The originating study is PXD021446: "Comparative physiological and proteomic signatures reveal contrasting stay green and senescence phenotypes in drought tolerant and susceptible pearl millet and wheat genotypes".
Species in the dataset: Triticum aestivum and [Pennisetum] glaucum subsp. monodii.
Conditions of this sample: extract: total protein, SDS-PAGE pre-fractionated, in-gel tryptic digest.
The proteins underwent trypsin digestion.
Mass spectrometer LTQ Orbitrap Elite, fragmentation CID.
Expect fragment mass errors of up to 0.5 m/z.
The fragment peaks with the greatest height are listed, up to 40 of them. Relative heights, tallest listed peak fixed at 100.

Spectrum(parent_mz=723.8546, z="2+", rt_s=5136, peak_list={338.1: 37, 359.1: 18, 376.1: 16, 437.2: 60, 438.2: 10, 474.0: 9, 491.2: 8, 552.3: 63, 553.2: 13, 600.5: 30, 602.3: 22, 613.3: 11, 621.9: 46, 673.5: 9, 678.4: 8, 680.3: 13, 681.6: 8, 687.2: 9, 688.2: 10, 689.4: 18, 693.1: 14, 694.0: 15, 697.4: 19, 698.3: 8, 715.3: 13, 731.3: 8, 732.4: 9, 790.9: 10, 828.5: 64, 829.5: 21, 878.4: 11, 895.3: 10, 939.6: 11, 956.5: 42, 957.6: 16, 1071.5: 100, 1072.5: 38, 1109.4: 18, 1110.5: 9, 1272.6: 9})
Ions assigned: 338.1 y2 | 437.2 y3 | 552.3 y4 | 828.5 y6 | 956.5 y7 | 1071.5 y8 | 621.9 y9++ | 376.1 b3 | 491.2 b4 | 732.4 b6 | 895.3 b7 | 1109.4 b9 | 1272.6 b10 | 359.1 b3-NH3 | 474.0 b4-NH3 | 878.4 b7-NH3 | 438.2 y3 iso1 | 553.2 y4 iso1 | 829.5 y6 iso1 | 957.6 y7 iso1 | 1072.5 y8 iso1 | 1110.5 b9 iso1
Candidate sequences:
1. GFK(carb)DQIYDVYR, probability 80%
2. (carb)-GFKDQIYDVYR, probability 10%
The doubt is over which residue is modified.
Precursor neutral mass: 1445.695 Da